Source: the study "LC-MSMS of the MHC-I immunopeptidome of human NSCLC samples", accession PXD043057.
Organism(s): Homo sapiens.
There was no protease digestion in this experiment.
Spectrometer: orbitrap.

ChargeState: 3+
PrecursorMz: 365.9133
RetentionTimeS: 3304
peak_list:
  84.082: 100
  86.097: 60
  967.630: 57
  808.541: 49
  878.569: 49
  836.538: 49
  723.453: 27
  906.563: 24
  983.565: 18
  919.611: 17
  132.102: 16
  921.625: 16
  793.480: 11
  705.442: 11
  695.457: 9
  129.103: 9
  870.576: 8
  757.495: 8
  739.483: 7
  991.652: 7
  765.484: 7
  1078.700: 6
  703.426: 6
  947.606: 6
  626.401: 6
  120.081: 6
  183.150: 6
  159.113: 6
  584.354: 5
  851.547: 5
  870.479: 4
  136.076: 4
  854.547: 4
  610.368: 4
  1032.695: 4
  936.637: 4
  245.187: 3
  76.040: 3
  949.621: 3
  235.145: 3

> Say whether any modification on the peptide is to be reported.
The answer is no.

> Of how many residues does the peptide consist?
Length: 9 residues.

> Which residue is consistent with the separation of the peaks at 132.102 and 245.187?
The residue matching the gap of 113.085 is leucine or isoleucine (L/I), residue mass 113.084.

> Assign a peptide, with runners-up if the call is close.
KPLDRKLIL, 0.95

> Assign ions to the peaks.
132.10: y1+
245.19: y2+
757.50: y6+
870.58: y7+
967.63: y8+
610.37: b5+
851.55: b7+
739.48: y6-H2O+
949.62: y8-H2O+
947.61: b8-NH3+
723.45: internal PLDRKL
84.08: immonium K-NH3
86.10: immonium L/I

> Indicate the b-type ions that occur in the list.
b5 and b7.